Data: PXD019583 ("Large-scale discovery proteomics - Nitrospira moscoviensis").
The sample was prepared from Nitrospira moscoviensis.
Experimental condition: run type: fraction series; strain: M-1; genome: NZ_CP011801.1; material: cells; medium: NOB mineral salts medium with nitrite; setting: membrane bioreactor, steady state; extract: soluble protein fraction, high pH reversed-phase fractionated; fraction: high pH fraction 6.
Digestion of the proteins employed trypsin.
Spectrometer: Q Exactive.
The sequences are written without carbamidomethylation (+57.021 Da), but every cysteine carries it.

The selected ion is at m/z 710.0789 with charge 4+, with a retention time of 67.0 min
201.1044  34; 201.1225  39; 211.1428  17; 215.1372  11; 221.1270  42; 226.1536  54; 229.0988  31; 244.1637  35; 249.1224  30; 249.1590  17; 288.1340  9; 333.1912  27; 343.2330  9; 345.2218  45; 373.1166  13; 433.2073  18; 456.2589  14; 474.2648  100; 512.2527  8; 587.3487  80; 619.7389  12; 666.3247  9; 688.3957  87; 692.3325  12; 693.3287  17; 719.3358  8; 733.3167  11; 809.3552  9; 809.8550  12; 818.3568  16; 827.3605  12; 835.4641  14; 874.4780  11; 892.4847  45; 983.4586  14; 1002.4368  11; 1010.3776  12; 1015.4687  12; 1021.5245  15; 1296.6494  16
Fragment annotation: {"y_3": 345.2218, "y_4": 474.2648, "y_5": 587.3487, "y_6": 688.3957, "y_7": 835.4641, "y_8": 892.4847, "y_9": 1021.5245, "b_4": 456.2589, "b_13++": 733.3167, "b_15++": 827.3605, "y_8-H2O": 874.4780, "b_2-NH3": 211.1428, "b_15-H2O++": 818.3568, "int. PM-CO": 201.1044, "int. TL": 215.1372, "int. FT-CO": 221.1270, "int. PM": 229.0988, "int. FT": 249.1224, "int. PDC": 373.1166}
Candidate: KVPMPDCPSCHGVSTYEGFTLEAVR [90%]
Modified residues: only the fixed ones | Formula: C122H189N33O39S3 | Theoretical neutral mass: 2836.2983 Da | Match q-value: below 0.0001 | Organism: Nitrospira moscoviensis | Observed mass: 2836.286 Da | Order not shown by the fragments: K1-M4, P5-V13, S14-T15, A23-R25